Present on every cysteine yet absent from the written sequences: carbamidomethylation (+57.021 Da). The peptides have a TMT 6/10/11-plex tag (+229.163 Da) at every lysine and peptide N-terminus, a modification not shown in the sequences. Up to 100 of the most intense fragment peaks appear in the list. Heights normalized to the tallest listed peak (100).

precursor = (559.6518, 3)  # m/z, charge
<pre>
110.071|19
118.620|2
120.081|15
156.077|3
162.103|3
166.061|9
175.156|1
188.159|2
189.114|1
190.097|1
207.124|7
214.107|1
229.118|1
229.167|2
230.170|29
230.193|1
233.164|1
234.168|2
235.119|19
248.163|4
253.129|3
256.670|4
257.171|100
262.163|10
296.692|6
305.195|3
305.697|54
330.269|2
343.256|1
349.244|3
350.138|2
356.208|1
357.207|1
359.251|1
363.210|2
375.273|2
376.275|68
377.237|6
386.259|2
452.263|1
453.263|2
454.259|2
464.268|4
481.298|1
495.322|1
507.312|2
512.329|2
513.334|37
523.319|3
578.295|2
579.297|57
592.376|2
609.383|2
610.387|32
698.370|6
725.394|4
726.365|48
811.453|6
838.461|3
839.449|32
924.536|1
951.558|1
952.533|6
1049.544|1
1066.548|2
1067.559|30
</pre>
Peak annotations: immonium H (110.07); immonium F (120.08); internal PH-CO (207.12); internal LD (229.12); cleaved tag (230.17); internal PH (235.12); y2^2 (257.17); y3^2 (305.70); a1 (349.24); y1-NH3 (359.25); y4^2 (363.21); y1 (376.28); b1 (377.24); b2 (464.27); y2-H2O (495.32); y2 (513.33); b3 (579.30); y3-H2O (592.38); y3 (610.39); a4 (698.37); b4 (726.37); a5 (811.45); b5 (839.45); a6 (924.54); b6 (952.53); b7-H2O (1049.54); b7 (1067.56)
Possible peptides:
1. FSDFLLDPHK (99%)
Modified residues: only the fixed ones; Monoisotopic mass: 1675.9339 Da; Error: -0.2 ppm; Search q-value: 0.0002; From protein: Tyrosine-protein kinase BAZ1B (BAZ1B, A0A8V1AMK9); Precursor neutral mass: 1675.934 Da; Stretches of unproven order: none

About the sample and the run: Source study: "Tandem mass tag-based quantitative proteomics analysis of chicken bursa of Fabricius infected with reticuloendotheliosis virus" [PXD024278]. The biological material was derived from Gallus gallus. Digest: trypsin. MS instrument: Q Exactive Plus | fragmentation: HCD.